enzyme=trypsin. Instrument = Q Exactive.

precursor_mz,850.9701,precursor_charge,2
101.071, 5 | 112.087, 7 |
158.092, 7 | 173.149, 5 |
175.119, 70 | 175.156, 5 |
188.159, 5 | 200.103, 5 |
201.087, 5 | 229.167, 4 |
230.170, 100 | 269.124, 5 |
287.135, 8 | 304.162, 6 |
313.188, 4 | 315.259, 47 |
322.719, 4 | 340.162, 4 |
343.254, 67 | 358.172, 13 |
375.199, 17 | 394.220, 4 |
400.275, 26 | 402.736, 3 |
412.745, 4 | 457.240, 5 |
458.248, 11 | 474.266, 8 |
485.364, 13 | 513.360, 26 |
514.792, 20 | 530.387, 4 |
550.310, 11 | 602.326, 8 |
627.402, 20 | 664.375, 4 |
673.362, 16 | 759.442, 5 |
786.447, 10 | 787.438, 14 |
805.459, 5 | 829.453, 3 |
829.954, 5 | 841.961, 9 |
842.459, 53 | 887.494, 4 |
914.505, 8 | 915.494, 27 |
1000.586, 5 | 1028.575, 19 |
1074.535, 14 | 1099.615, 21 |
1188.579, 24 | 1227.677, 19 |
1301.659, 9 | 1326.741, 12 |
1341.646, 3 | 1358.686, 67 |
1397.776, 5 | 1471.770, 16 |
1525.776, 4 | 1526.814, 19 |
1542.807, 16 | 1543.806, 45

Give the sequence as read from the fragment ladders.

At charge 2+, a precursor m/z of 850.9701 gives a neutral mass of 1699.926 Da.

y series, read from the C-terminus, beginning at water plus a proton (19.018):
y1 175.119: +156.101 = R
y2 304.162: +129.043 = E
y3 375.199: +71.037 = A
y4 474.266: +99.067 = V
y5 602.326: +128.060 = Q
y6 673.362: +71.036 = A
y7 786.447: +113.085 = L/I
y8 914.505: +128.058 = Q
y9 1074.535: +160.030 = C(+57.02)
y10 1188.579: +114.044 = N
y11 1301.659: +113.080 = L/I
y12 1358.686: +57.027 = G
Delta mass, final y ion to intact peptide (MH+): 342.25 = L/I with the terminal +229.16

b-ion series, N-terminus onward, starting at 1.007 (a proton):
b1 343.254: +342.247 = L/I with the terminal +229.16
b2 400.275: +57.021 = G
b3 513.360: +113.085 = L/I
b4 627.402: +114.042 = N
b5 787.438: +160.036 = C(+57.02)
b6 915.494: +128.056 = Q
b7 1028.575: +113.081 = L/I
b8 1099.615: +71.040 = A
b9 1227.677: +128.062 = Q
b10 1326.741: +99.064 = V
b11 1397.776: +71.035 = A
b12 1526.814: +129.038 = E
Difference between MH+ less water and the last b ion: 156.11 = R

Matched peptide: [+229.1629]-IGLNC[+57.0215]QLAQVAER. Calculated mass: 1699.924 Da. These steps cannot tell L from I.

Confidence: very strong, 99%
Explained peaks: y1 at 175.119, y2 at 304.162, y3 at 375.199, y4 at 474.266, y5 at 602.326, y6 at 673.362, y7 at 786.447, y8 at 914.505, y9 at 1074.535, y10 at 1188.579, y11 at 1301.659, y12 at 1358.686, b1 at 343.254, b2 at 400.275, b3 at 513.360, b4 at 627.402, b5 at 787.438, b6 at 915.494, b7 at 1028.575, b8 at 1099.615, b9 at 1227.677, b10 at 1326.741, b11 at 1397.776, b12 at 1526.814, y1-NH3 at 158.092, y2-NH3 at 287.135, y3-NH3 at 358.172, y4-NH3 at 457.240, y12-NH3 at 1341.646, a1 at 315.259, a3 at 485.364, a5 at 759.442, a6 at 887.494, a7 at 1000.586, prec-H2O++ at 841.961, prec-NH3++ at 842.459, internal-AQ at 200.103, internal-AE at 201.087, internal-QLA at 313.188, imm(Q) at 101.071, imm(R-NH3) at 112.087, intact tag at 230.170